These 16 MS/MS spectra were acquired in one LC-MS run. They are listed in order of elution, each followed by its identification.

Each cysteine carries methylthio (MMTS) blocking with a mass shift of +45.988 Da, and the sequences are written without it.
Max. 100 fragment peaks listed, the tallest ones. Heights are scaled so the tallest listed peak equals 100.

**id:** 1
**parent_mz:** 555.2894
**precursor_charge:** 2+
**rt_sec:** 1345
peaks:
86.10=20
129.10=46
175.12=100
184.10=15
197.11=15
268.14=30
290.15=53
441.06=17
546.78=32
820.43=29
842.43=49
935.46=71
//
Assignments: y1 = 175.12; b2 = 268.14; y2 = 290.15; precursor-NH3++ = 546.78; b7 = 820.43; y7 = 842.43; b8 = 935.46
Ranked matches: {"(-17.03)-QRKPTPEDR": "90%"}
Modified residues: cyclisation to pyroglutamate on the N-terminus; Precursor error: +1.6 ppm

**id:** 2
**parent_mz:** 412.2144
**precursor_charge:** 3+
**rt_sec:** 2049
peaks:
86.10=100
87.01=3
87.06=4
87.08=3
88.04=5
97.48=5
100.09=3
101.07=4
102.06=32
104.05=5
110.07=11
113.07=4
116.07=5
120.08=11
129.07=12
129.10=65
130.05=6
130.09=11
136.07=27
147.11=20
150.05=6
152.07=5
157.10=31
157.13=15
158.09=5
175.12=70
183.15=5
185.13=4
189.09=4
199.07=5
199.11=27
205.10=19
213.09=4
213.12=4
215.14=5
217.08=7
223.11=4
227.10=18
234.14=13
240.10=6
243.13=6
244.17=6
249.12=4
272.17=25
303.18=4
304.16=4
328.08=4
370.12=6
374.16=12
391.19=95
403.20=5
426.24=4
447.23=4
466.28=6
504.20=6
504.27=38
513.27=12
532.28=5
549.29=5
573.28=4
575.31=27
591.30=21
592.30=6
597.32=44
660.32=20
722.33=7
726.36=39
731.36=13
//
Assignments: imm(L/I) = 86.10; imm(E) = 102.06; y1-NH3 = 158.09; y1 = 175.12; y2 = 304.16; y3-NH3 = 374.16; y3 = 391.19; b4-H2O = 426.24; y4 = 504.27; b5-H2O = 513.27; y5 = 575.31; b6 = 660.32; b7 = 731.36
Ranked matches: {"KVSESEAISER": "99%"}
Modified residues: none; Precursor error: +1.0 ppm; Species: Saccharomyces cerevisiae

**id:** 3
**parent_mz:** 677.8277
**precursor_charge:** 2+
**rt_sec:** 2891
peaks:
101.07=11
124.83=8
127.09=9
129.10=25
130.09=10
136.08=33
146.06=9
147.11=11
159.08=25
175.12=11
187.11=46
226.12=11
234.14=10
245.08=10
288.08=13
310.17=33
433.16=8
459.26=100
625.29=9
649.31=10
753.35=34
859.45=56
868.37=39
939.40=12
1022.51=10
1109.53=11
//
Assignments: imm(Q) = 101.07; y1-H2O = 129.10; y1-NH3 = 130.09; imm(Y) = 136.08; y1 = 147.11; b2 = 159.08; internal PQ = 226.12; y2 = 234.14; y4 = 459.26; y8 = 859.45; y9 = 1022.51; y10 = 1109.53
Ranked matches: {"TGSSYGETLPQSK": "99%"}
Modified residues: none; Precursor error: -0.3 ppm; Species: Saccharomyces cerevisiae

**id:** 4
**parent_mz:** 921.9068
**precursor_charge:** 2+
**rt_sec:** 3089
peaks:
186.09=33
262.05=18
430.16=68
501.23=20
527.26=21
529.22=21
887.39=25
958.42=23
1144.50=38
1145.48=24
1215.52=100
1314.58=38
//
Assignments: b2 = 186.09; b4 = 430.16; a5 = 501.23; y4 = 527.26; b5 = 529.22; y8 = 887.39; y9 = 958.42; y11 = 1144.50; y12 = 1215.52; y13 = 1314.58
Ranked matches: {"NAEDVVAGEAASSDHDQK": "90%"}
Modified residues: none; Precursor error: -2.0 ppm

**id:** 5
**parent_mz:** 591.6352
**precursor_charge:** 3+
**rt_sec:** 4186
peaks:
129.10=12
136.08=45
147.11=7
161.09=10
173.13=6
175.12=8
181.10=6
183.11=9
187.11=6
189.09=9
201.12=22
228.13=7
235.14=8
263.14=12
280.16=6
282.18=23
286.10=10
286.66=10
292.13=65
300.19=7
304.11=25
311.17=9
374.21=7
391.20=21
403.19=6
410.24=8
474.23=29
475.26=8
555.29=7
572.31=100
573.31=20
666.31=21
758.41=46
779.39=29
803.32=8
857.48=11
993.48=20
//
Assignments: y1 = 175.12; internal IVS-H2O = 282.18; y6++ = 286.66; internal IVS = 300.19; y4 = 374.21; y5 = 475.26; y6-NH3 = 555.29; y6 = 572.31; y8 = 758.41; b9 = 803.32; y9 = 857.48
Ranked matches: {"ASNGASNSNIVSVPTGAAR": "90%"}
Modified residues: none; Precursor error: +1.4 ppm; Species: Saccharomyces cerevisiae

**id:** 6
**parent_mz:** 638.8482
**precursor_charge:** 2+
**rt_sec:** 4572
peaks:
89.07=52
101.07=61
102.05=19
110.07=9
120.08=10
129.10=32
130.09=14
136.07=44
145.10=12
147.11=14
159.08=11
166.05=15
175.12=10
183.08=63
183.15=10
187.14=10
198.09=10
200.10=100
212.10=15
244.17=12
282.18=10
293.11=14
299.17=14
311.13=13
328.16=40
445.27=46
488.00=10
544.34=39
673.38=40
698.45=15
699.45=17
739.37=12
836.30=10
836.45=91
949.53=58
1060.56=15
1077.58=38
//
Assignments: imm(Q) = 101.07; imm(E) = 102.05; y1-H2O = 129.10; y1-NH3 = 130.09; imm(Y) = 136.07; y1 = 147.11; b2-NH3 = 183.08; b2 = 200.10; internal YE = 293.11; internal VAQ = 299.17; b3-NH3 = 311.13; b3 = 328.16; y4 = 445.27; y5 = 544.34; y6 = 673.38; y7 = 836.45; y8 = 949.53; y9-NH3 = 1060.56; y9 = 1077.58
Ranked matches: {"AQQLYEVAQVK": "99%"}
Modified residues: none; Precursor error: -0.4 ppm; Species: Saccharomyces cerevisiae

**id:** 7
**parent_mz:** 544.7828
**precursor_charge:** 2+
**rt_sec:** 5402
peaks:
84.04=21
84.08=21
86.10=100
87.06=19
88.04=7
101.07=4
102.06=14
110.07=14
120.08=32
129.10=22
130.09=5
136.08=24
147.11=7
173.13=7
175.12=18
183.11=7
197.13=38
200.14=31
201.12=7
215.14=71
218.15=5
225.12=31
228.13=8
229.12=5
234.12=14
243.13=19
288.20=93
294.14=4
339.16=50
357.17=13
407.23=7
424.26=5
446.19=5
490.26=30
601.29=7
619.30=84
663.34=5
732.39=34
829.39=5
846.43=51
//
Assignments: imm(E-H2O) = 84.04; imm(L/I) = 86.10; imm(N) = 87.06; imm(D) = 88.04; a1 = 102.06; y1 = 175.12; internal LN-CO = 200.14; internal DL-CO = 201.12; a2 = 215.14; b2-H2O = 225.12; internal LN = 228.13; internal DL = 229.12; b2 = 243.13; y2 = 288.20; b3-H2O = 339.16; b3 = 357.17; y4 = 490.26; y5-H2O = 601.29; y5 = 619.30; y6 = 732.39; y7 = 846.43
Ranked matches: {"ELNIESDLR": "99%"}
Modified residues: none; Precursor error: +0.1 ppm; Species: Saccharomyces cerevisiae

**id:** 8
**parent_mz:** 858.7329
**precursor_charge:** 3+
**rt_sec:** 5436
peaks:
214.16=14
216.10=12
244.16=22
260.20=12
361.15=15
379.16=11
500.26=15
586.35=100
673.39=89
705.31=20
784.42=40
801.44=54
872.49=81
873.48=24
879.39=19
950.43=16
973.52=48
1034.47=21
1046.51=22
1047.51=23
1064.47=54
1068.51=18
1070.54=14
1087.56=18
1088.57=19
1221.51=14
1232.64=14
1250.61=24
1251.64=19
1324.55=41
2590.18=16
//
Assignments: internal NT = 216.10; y2 = 260.20; internal YNT-H2O = 361.15; internal YNT = 379.16; y5 = 586.35; y6 = 673.39; y7-NH3 = 784.42; y7 = 801.44; y8 = 872.49; b8 = 879.39; b9 = 950.43; y9 = 973.52; b10 = 1064.47; y10-NH3 = 1070.54; y10 = 1087.56; y10 isotope = 1088.57; y11-H2O = 1232.64; y11 = 1250.61; b12 = 1324.55
Ranked matches: {"TPTPTYM(+15.99)AANMEYNTAQSPQTLK": "98%"}
Modified residues: oxidation on M7; Precursor error: -0.4 ppm; Species: Saccharomyces cerevisiae

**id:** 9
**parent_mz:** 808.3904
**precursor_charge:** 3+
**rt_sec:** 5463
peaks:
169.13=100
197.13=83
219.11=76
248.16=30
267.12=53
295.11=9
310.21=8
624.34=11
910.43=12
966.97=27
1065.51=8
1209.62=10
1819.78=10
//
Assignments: y2 = 248.16; a2 = 267.12; b2 = 295.11; internal PVI = 310.21; y5 = 624.34; y16++ = 910.43; y17++ = 966.97; y10 = 1209.62
Ranked matches: {"YMPVISGSTYDNTQNKYNVTK": "90%"}
Modified residues: none; Precursor error: +0.8 ppm; Species: Saccharomyces cerevisiae

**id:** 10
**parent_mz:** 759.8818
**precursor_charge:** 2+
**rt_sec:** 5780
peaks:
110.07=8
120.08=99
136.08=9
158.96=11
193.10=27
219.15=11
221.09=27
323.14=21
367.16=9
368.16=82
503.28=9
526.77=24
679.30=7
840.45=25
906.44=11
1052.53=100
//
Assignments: imm(H) = 110.07; imm(F) = 120.08; imm(Y) = 136.08; a2 = 193.10; b2 = 221.09; b3 = 368.16; y4 = 503.28; y9++ = 526.77; b6 = 679.30; y7 = 840.45; y9 = 1052.53
Ranked matches: {"GYFVPDSHIENLK": "90%"}
Modified residues: none; Precursor error: -1.6 ppm; Species: Saccharomyces cerevisiae

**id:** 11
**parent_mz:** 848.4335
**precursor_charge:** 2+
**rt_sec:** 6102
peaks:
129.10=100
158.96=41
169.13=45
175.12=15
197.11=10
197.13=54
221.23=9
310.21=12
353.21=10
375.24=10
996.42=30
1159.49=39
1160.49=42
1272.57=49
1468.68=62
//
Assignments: y1 = 175.12; internal PVL = 310.21; y3 = 375.24; y8 = 996.42; y9 = 1159.49; y9 isotope = 1160.49; y10 = 1272.57; y12 = 1468.68
Ranked matches: {"VKPVLYEDDFDVTR": "90%"}
Modified residues: none; Precursor error: +0.5 ppm; Species: Saccharomyces cerevisiae

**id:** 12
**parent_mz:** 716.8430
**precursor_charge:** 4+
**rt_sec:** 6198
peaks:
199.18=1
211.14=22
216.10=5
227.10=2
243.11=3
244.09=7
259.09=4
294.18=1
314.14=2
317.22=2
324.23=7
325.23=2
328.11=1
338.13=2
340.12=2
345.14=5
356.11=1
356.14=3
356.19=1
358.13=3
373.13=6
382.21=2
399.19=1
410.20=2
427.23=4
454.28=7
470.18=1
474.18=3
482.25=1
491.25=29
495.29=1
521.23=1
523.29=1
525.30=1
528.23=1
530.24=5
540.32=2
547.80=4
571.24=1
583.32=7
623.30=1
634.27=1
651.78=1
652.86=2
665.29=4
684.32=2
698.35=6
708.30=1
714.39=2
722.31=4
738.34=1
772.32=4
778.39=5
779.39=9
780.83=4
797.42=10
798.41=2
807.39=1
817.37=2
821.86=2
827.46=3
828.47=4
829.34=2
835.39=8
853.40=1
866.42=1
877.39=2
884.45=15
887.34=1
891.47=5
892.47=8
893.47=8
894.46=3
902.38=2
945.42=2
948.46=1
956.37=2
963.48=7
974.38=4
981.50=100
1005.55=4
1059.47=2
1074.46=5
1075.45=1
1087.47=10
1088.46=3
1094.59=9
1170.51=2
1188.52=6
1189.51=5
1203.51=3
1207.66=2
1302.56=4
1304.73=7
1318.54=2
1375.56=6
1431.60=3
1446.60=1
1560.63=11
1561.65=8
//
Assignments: internal PI = 211.14; internal TN = 216.10; internal EP = 227.10; b4 = 243.11; internal NE = 244.09; internal EE = 259.09; y3 = 317.22; internal PII = 324.23; internal EEP-H2O = 338.13; b5-H2O = 340.12; internal TNE = 345.14; internal EEP = 356.14; b5 = 358.13; internal NEE = 373.13; internal PSVD = 399.19; y4 = 454.28; internal TNEE = 474.18; y9-H2O++ = 482.25; y9++ = 491.25; internal PSVDE = 528.23; y10++ = 547.80; y5 = 583.32; b13++ = 651.78; y12++ = 652.86; internal PSVDEH = 665.29; y6 = 698.35; b15-NH3++ = 772.32; y7-H2O = 779.39; b15++ = 780.83; y7 = 797.42; b16++ = 829.34; b17-NH3++ = 877.39; y8 = 884.45; b9 = 887.34; b10-H2O = 956.37; y9-H2O = 963.48; b10 = 974.38; y9 = 981.50; a11 = 1059.47; b11 = 1087.47; y10 = 1094.59; b12-H2O = 1170.51; b12 = 1188.52; y11 = 1207.66; b13 = 1302.56; y12 = 1304.73; b14 = 1431.60; b15 = 1560.63
Ranked matches: {"GGAGDEEDRSITNEEPIIPSVDEHGLK": "99%"}
Modified residues: none; Precursor error: -1.5 ppm

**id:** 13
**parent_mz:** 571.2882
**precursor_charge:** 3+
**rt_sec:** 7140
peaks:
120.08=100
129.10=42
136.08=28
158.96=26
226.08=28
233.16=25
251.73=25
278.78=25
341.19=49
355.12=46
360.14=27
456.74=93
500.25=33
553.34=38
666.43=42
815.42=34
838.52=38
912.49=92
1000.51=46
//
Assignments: y1-H2O = 129.10; b2-H2O = 226.08; y3 = 341.19; b3-H2O = 355.12; internal PCL = 360.14; y8++ = 456.74; y9++ = 500.25; y5 = 553.34; y6 = 666.43; y7 = 815.42; y8 = 912.49
Ranked matches: {"ENEQIVSPCLIVHGK": "90%"}
Modified residues: only the fixed ones; Precursor error: -0.3 ppm; Species: Saccharomyces cerevisiae

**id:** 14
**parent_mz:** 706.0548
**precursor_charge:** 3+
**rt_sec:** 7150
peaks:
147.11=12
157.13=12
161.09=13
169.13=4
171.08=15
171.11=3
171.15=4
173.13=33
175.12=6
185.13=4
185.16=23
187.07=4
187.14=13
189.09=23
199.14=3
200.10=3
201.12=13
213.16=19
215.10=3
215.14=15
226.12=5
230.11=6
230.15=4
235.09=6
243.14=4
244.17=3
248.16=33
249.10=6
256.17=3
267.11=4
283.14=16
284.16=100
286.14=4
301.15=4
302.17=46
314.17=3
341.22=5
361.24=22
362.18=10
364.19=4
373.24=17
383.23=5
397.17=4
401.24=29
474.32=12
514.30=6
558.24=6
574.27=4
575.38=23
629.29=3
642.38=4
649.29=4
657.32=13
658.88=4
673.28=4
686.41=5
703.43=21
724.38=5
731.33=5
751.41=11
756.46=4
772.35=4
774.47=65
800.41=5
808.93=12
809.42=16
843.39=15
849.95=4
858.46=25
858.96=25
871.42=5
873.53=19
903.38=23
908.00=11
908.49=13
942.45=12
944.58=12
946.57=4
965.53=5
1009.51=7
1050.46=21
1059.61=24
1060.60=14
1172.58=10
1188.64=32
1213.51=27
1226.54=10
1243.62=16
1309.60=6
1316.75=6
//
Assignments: y1 = 147.11; a2 = 161.09; b2-H2O = 171.08; internal AV = 171.11; internal VV-CO = 171.15; internal LV-CO = 185.16; internal DA = 187.07; internal TL-CO = 187.14; b2 = 189.09; internal VV = 199.14; internal AQ = 200.10; internal LV = 213.16; internal VD = 215.10; internal TL = 215.14; internal QT = 230.11; y2-H2O = 230.15; internal NK = 243.14; y2 = 248.16; internal AQT-H2O = 283.14; b3-H2O = 284.16; internal VDA = 286.14; internal AQT = 301.15; b3 = 302.17; internal VVD = 314.17; y3 = 361.24; a4 = 373.24; b4-H2O = 383.23; b4 = 401.24; y4 = 474.32; y5 = 575.38; y12++ = 658.88; y6-NH3 = 686.41; y6 = 703.43; y14++ = 751.41; y7-H2O = 756.46; y7 = 774.47; b8 = 800.41; y15++ = 808.93; y15++ isotope = 809.42; y16-NH3++ = 849.95; y16++ = 858.46; y8 = 873.53; y17++ = 908.00; y17++ isotope = 908.49; y9 = 944.58; y10 = 1059.61; b11 = 1172.58; y11 = 1188.64; b12 = 1243.62; y12 = 1316.75
Ranked matches: {"STLVVDANKEDAVAQTLLTK": "99%"}
Modified residues: none; Precursor error: +0.1 ppm; Species: Saccharomyces cerevisiae

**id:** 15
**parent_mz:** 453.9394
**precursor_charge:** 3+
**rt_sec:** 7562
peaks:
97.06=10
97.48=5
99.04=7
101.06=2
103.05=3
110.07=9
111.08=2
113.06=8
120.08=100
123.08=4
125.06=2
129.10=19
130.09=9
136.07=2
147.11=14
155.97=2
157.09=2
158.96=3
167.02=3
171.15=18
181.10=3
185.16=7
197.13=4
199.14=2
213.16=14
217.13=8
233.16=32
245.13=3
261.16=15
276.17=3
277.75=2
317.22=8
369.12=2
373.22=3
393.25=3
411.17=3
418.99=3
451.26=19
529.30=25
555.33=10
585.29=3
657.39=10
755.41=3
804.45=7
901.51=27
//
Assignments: imm(F) = 120.08; y1-H2O = 129.10; y1-NH3 = 130.09; y1 = 147.11; internal VV-CO = 171.15; internal LV-CO = 185.16; internal VP = 197.13; internal VV = 199.14; internal LV = 213.16; internal PF-CO = 217.13; a2 = 233.16; internal PF = 245.13; b2 = 261.16; internal FK = 276.17; y3 = 317.22; internal PFK = 373.22; y8++ = 451.26; y5 = 529.30; y6 = 657.39; y7 = 804.45; y8 = 901.51
Ranked matches: {"FLVVPFKPDGLK": "99%"}
Modified residues: none; Precursor error: +0.1 ppm; Species: Saccharomyces cerevisiae

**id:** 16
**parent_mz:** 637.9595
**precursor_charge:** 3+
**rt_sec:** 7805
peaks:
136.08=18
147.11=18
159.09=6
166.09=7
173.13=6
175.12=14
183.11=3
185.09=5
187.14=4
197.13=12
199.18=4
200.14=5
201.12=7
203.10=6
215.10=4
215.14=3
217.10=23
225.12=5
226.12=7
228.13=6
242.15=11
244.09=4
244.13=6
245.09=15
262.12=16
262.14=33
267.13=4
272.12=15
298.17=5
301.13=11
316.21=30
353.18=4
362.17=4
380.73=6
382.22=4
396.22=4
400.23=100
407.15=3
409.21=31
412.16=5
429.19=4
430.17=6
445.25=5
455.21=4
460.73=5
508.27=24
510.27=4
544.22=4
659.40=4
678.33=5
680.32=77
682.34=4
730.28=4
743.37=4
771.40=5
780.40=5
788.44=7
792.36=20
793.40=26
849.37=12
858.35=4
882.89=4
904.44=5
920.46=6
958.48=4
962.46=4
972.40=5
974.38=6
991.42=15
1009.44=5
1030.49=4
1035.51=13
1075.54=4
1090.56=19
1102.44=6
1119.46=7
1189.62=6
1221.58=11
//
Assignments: imm(Y) = 136.08; y1 = 147.11; imm(W) = 159.09; internal QI = 242.15; internal NE = 244.09; y2-H2O = 244.13; b2-NH3 = 245.09; b2 = 262.12; y2 = 262.14; internal GDV = 272.12; internal YH = 301.13; internal DVF = 362.17; internal NEY = 407.15; y3 = 409.21; internal WNQ = 429.19; b6-H2O++ = 430.17; y4 = 508.27; y6 = 680.32; y7 = 793.40; y14++ = 882.89; y8-NH3 = 904.44; b7-NH3 = 974.38; y9 = 1035.51; b8-NH3 = 1102.44; b8 = 1119.46; y10 = 1221.58
Ranked matches: {"FNEYHWNQIGDVFDK": "99%"}
Modified residues: none; Precursor error: -1.1 ppm; Species: Saccharomyces cerevisiae

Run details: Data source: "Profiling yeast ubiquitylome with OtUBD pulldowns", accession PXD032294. Material from Saccharomyces cerevisiae was analysed. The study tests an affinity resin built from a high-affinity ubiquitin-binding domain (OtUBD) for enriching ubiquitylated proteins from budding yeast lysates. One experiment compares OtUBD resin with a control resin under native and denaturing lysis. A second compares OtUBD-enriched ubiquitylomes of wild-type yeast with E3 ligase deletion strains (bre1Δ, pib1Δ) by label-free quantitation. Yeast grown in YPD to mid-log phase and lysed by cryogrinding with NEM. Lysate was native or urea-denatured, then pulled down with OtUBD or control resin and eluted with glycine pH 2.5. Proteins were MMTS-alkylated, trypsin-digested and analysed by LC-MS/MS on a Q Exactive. Sample details: material: whole cell lysate, affinity pulldown eluate; medium: YPD; time: mid-exponential phase. Cleaved with trypsin. The instrument in this experiment was Q Exactive.